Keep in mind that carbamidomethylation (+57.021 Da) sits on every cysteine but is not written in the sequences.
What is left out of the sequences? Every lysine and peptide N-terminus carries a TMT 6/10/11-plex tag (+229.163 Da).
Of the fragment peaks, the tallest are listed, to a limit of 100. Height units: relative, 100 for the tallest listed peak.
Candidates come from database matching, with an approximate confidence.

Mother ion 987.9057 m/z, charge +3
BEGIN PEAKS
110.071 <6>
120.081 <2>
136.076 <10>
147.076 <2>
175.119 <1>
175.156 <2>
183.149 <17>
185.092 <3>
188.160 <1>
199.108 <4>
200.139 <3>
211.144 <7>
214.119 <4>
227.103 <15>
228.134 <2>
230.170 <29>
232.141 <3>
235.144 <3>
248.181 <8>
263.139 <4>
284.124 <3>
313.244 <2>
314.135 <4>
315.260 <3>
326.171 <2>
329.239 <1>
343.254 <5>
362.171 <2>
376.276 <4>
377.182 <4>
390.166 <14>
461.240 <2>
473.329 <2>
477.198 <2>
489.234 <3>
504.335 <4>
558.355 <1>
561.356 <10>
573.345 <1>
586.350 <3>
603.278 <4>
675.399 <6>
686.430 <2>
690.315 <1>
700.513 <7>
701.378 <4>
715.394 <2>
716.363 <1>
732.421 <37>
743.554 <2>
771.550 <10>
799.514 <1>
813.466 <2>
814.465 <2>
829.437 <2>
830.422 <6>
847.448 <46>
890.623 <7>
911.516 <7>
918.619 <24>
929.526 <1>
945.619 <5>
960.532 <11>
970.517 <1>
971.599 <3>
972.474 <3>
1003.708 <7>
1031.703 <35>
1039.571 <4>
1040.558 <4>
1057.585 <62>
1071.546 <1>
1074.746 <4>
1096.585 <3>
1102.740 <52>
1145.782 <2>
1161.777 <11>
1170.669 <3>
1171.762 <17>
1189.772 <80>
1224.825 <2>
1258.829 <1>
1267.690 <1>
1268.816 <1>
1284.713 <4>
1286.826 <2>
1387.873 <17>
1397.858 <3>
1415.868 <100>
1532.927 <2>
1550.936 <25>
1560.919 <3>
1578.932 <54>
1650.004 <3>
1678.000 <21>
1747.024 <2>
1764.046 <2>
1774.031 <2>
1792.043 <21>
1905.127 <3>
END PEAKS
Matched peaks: 1415.87 b9+, 1189.77 b7+, 1057.59 y8+, 1578.93 b10+, 1102.74 b6+, 847.45 y6+, 732.42 y5+, 1031.70 b5+, 230.17 intact tag, 1550.94 a10+, 918.62 b4+, 1792.04 b12+, 1678.00 b11+, 1171.76 b7-H2O+, 183.15 internal LP-CO, 1387.87 a9+, 227.10 internal PE, 390.17 internal PEY, 960.53 y7+, 1161.78 a7+, 136.08 imm. Y, 561.36 y3+, 771.55 b3+, 1003.71 a5+, 211.14 internal LP, 890.62 a4+, 700.51 b2+, 675.40 y4+, 830.42 y6-NH3+, 343.25 b1+, 377.18 internal YVN, 1074.75 a6+, 1040.56 y8-NH3+, 314.14 internal SPE, 214.12 internal VN, 603.28 internal PEYVN, 1284.71 y10+, 504.34 y2+, 199.11 internal PE-CO, 263.14 internal YV, 1905.13 b13+, 200.14 internal NL-CO, 1650.00 a11+, 1170.67 y9+, 489.23 internal PEYV, 235.14 internal YV-CO, 1560.92 b10-H2O+, 315.26 a1+, 185.09 internal SP, 1397.86 b9-H2O+, 586.35 internal GNGK, 1774.03 b12-H2O+, 326.17 internal PIN[Deamidated], 743.55 a3+, 715.39 y5-NH3+, 477.20 internal SPEY, 120.08 imm. F, 829.44 y13-H2O++, 228.13 internal NL, 1286.83 b8+, 1764.05 a12+, 147.08 y1+, 716.36 internal PEYVNL, 1268.82 b8-H2O+, 1267.69 y10-NH3+, 1258.83 a8+
Top candidate: LKAFLASPEYVNLPIN[Deamidated]GNGKQ, 99%
PTMs: deamidation on N16 | Calculated monoisotopic mass: 2960.6944 Da | Share of listed intensity explained: 90% | Bonds covered: 20 of 20 | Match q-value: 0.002 | Protein: Glutathione S-transferase P (GSTP1, P09211) | Protein positions: 190-210 | Organism: Homo sapiens | Measured neutral mass: 2960.695 Da

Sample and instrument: Taxon: Homo sapiens. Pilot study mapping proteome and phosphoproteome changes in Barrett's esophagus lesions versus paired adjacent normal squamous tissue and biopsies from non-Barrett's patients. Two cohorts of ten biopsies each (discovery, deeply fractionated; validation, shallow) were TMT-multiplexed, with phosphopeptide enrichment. The sample: material: esophageal biopsy; multiplexed: Barrett's esophagus, paired adjacent normal and non-Barrett's control biopsies. The enzyme used for digestion was trypsin. The measurements were made on Q Exactive HF-X. Fragments with a clear isotope pattern were recalculated as singly charged ions.